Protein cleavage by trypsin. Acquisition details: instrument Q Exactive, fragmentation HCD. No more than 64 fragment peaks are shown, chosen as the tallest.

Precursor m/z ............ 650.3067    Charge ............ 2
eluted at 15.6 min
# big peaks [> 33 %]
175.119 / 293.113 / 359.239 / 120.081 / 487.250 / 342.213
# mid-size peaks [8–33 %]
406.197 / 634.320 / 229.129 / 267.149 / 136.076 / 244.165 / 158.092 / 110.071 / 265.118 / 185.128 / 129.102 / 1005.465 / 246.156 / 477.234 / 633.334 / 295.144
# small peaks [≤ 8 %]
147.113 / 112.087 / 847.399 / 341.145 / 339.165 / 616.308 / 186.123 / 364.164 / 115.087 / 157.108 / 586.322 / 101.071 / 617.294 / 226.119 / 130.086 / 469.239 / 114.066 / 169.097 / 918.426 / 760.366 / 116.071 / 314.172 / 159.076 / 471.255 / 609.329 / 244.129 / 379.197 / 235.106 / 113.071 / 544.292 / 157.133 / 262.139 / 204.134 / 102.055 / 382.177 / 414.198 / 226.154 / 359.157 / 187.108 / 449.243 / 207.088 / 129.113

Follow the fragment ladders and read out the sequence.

The neutral mass of the precursor (m/z 650.3067, 2+) is 1298.599 Da.

y ladder as read from the C-terminus, with water plus a proton (19.018) as the base:
y1 147.113: +128.095 = K
y2 262.139: +115.026 = D
y ion 487.250: +225.111 = maybe P + Q; order not shown
y ion 586.322: +99.072 = V
y ion 760.366: +174.044 = C(+71.04)
y ion 847.399: +87.033 = S
y ion 918.426: +71.027 = A
y ion 1005.465: +87.039 = S
Step from the last y ion to MH+: 294.14 = a gap consistent with F + F

From a start of one proton (1.007), the b ions read from the N-terminal end:
b2 295.144: +294.137 = a gap consistent with F + F
b3 382.177: +87.033 = S

Result: <gap 294.137>SASC(+71.04)V<gap 225.111>DK, incomplete where a mass is shown.

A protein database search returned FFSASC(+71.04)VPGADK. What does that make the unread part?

FF weighs 294.137, for the gap of 294.137.
PGA weighs 225.111, for the gap of 225.111.
The whole peptide comes to 1298.597 Da, against 1298.599 measured.

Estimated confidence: very strong, 99%
Ions assigned:
F immonium 120.081
y5 487.250
a2 267.149
y1-H2O 129.102
y10 1005.465
b2 295.144
y1 147.113
y8 847.399
internal PGAD 341.145
b3-H2O 364.164
y6 586.322
internal PGA 226.119
y1-NH3 130.086
y5-H2O 469.239
y9 918.426
y7 760.366
y2-H2O 244.129
y2 262.139
b3 382.177